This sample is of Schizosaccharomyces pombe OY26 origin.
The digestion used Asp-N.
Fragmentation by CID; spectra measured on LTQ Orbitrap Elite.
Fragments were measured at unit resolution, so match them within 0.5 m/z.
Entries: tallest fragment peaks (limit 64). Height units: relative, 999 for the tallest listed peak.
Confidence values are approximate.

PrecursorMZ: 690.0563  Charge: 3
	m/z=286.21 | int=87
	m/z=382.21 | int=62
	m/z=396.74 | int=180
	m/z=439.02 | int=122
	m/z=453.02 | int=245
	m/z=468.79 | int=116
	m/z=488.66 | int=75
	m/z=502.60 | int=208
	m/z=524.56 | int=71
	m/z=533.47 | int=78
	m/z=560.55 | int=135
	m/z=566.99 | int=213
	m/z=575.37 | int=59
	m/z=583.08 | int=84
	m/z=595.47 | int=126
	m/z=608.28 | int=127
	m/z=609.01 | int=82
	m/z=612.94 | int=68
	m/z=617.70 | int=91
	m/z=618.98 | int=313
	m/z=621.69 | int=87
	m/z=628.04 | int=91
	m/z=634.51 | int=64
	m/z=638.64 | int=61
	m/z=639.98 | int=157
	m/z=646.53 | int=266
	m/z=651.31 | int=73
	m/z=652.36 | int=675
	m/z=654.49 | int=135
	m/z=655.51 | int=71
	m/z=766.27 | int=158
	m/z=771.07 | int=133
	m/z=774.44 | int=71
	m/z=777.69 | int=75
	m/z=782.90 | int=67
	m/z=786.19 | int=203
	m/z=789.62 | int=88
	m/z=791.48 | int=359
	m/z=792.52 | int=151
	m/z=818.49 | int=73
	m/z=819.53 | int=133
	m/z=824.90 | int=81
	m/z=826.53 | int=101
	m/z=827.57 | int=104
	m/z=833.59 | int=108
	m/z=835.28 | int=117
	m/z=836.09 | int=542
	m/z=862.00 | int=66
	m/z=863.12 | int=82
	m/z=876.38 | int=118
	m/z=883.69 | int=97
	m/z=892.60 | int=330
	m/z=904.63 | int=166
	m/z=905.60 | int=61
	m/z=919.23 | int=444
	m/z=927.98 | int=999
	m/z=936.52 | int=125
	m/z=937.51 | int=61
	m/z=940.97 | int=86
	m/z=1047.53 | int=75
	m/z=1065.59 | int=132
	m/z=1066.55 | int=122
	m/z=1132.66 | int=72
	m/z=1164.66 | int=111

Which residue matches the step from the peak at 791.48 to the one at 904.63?
The observed gap, 113.15, agrees with the residue mass of leucine or isoleucine (L/I), 113.08.

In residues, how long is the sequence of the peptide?
Length: 18 residues.

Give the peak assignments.
927.98 = y16²⁺ | 791.48 = b7 | 618.98 = y16³⁺ | 453.02 = b8²⁺ | 566.99 = b10²⁺ | 502.60 = b9²⁺ | 786.19 = y13²⁺ | 904.63 = b8 | 792.52 = b7 iso1 | 654.49 = b6 | 1065.59 = y9 | 936.52 = y8 | 876.38 = b15²⁺ | 468.79 = y8²⁺ | 1164.66 = y10 | 826.53 = y14-H2O²⁺ | 617.70 = b11²⁺ | 286.21 = b3 | 583.08 = y10²⁺ | 533.47 = y9²⁺ | 1047.53 = y9-H2O | 818.49 = y7-NH3 | 1132.66 = b10 | 655.51 = b6 iso1 | 774.44 = b7-NH3 | 905.60 = b8 iso1 | 937.51 = y8 iso1

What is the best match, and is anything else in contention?
* DVALVRHIVETFKKNEGL: high

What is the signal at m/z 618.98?
Ion y16³⁺ is the peak at m/z 618.98: the last 16 residues (ALVRHIVETFKKNEGL), charge 3+.

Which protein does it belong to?
Iron-sulfur cluster biogenesis chaperone, mitochondrial (ssc1, P22774), residues 276 to 293.